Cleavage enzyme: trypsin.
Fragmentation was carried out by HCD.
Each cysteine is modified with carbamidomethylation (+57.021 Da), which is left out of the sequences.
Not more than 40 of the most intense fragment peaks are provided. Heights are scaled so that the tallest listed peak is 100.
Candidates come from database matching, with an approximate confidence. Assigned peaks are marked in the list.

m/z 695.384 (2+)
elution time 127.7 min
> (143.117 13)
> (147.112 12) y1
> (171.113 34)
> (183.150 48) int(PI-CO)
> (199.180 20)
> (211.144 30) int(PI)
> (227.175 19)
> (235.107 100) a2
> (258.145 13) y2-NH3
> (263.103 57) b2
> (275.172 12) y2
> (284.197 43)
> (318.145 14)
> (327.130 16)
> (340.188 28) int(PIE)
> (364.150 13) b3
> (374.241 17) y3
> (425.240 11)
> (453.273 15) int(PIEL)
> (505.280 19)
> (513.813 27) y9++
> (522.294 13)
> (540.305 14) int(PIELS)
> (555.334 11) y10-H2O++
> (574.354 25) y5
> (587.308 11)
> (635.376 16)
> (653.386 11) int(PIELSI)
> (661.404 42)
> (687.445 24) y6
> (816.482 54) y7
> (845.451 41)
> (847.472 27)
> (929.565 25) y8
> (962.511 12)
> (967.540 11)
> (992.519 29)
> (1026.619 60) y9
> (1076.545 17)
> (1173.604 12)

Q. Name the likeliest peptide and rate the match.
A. DFTPIELSIVQK (99%)

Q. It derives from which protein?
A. Flagellar motor switch protein FliM (B9G79_02805, A0A1Z3N518, Bdellovibrio bacteriovorus), residues 153 to 164 (other genes whose proteins hold it: 2).

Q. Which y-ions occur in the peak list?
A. y1, y2, y3, y5, y6, y7, y8 and y9.

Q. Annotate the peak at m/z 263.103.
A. What appears at m/z 263.103 is b2, namely the first 2 residues (DF), charge 1+.

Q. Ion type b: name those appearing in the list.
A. b2 and b3.